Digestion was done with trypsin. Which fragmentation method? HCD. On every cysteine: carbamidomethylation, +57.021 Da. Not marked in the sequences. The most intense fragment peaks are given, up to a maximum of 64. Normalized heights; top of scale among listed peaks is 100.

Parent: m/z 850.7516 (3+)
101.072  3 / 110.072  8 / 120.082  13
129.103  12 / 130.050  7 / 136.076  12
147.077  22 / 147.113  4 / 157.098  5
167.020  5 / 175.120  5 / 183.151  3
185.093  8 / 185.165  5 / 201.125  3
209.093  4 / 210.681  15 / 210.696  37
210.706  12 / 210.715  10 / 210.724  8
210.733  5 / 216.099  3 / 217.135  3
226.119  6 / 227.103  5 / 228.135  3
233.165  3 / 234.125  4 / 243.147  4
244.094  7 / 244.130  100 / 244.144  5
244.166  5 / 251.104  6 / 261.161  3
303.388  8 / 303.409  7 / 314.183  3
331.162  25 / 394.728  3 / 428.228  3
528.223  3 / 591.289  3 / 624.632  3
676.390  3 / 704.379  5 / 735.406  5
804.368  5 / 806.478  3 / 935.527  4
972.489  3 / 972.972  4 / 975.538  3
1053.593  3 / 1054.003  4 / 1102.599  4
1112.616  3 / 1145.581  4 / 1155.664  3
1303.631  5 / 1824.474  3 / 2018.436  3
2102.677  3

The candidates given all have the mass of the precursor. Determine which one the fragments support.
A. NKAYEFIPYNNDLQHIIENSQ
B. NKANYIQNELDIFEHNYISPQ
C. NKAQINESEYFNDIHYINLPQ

Candidate B. Tally of matched b and y ions: 4 for A, 10 for B and 4 for C.

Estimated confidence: confident
Peak assignments:
ion	m/z
imm Q	101.072
imm H	110.072
imm F	120.082
y1-NH3	130.050
imm Y	136.076
y1	147.077
int SP-CO	157.098
int SP	185.093
int IS	201.125
int NE-CO	216.099
b2-NH3	226.119
y2-NH3	227.103
int IF-CO	233.165
b2	243.147
int NE	244.094
y2	244.130
int IF	261.161
b3	314.183
y3	331.162
b4	428.228
int FEHN	528.223
b5	591.289
b6	704.379
b17++	1054.003
b11	1303.631